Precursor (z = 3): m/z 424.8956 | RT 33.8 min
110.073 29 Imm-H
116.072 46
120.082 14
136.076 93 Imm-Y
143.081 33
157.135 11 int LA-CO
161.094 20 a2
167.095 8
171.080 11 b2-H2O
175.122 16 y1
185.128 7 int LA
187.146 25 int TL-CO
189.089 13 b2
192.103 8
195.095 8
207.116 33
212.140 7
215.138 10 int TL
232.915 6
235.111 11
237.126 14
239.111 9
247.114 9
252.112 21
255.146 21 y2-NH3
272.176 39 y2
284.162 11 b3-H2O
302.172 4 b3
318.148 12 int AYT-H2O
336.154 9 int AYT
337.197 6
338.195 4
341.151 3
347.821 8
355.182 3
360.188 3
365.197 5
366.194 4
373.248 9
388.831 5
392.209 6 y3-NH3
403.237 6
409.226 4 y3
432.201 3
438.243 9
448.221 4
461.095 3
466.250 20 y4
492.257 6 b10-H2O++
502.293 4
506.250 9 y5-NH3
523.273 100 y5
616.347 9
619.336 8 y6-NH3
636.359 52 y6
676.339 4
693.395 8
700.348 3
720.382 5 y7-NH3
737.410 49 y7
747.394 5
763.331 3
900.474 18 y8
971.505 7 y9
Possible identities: {"STLAYTLGGHPR": 0.99}
Mods: none
Molecular formula: C56H89N17O17
Error: +2.1 ppm
Explained intensity: 65%
Bonds covered: 10 of 11
Protein match: ABC-type transporter, ATPase component (Cgl1562, Q8NQ77)
Protein's organism: Corynebacterium glutamicum
Neutral mass: 1271.665 Da

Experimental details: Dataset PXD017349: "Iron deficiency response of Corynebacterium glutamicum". Sample from Corynebacterium glutamicum ATCC 13032. Sample details: strain: ATCC 13032; genotype: wild type; material: cells; medium: glucose minimal medium; time: late exponential phase; treatment: regular iron; dose: 36 µM iron. The digestion used trypsin. Instrument = TripleTOF 6600.